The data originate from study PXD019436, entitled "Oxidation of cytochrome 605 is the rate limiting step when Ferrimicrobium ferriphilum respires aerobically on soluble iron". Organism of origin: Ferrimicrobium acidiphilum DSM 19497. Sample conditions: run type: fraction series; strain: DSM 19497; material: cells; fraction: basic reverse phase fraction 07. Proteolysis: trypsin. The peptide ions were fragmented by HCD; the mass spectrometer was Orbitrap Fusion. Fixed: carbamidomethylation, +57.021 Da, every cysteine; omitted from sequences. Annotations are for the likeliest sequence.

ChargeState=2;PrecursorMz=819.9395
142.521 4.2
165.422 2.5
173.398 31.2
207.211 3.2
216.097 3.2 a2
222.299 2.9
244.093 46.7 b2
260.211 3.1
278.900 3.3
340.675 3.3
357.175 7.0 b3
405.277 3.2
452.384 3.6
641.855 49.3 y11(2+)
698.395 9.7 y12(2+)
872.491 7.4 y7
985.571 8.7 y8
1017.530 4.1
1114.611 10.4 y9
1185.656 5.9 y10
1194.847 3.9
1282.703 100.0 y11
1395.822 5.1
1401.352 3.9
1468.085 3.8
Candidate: DQIPAELDQDLLLR, probability 0.90
Modifications: none | Monoisotopic mass: 1637.8625 Da | Precursor mass error: +1.2 ppm | Explained intensity: 75% | Bonds covered: 6 of 13 | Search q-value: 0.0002 | Measured neutral mass: 1637.864 Da | Cleavage: one end was not made by the enzyme | Order not shown by the fragments: D1-Q2, D8-R14